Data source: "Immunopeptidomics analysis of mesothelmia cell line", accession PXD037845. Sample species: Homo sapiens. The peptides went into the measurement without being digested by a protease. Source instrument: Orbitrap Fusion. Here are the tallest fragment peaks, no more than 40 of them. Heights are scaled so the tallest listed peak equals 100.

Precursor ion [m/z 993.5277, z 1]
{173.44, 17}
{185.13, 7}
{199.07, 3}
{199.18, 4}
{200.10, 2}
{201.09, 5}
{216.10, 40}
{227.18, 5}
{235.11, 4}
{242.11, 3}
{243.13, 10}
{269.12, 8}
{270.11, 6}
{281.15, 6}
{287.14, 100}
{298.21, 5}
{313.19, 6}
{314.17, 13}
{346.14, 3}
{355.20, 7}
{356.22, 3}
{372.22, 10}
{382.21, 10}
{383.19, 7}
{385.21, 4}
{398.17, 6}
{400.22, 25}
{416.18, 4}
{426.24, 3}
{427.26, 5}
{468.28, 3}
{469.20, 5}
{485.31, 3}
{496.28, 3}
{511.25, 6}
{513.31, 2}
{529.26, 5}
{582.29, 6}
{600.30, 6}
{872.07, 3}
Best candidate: SQALIEAYV [0.98]
Modifications: none; Theoretical neutral mass: 992.5179 Da; Error: +2.6 ppm; Bonds covered: 5 of 8; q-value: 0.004; Taxon: Homo sapiens; Precursor neutral mass: 992.520 Da; Order taken from the database: S1-Q2, E6-A7, Y8-V9
Fragment matches: 281.15 y2 | 216.10 b2 | 287.14 b3 | 400.22 b4 | 513.31 b5 | 382.21 b4-H2O | 383.19 b4-NH3 | 496.28 b5-NH3 | 372.22 a4 | 485.31 a5 | 185.13 internal AL | 199.18 internal LI-CO | 200.10 internal QA | 201.09 internal EA | 227.18 internal LI | 235.11 internal AY | 243.13 internal IE | 298.21 internal ALI | 313.19 internal QAL | 314.17 internal IEA | 356.22 internal LIE | 427.26 internal ALIE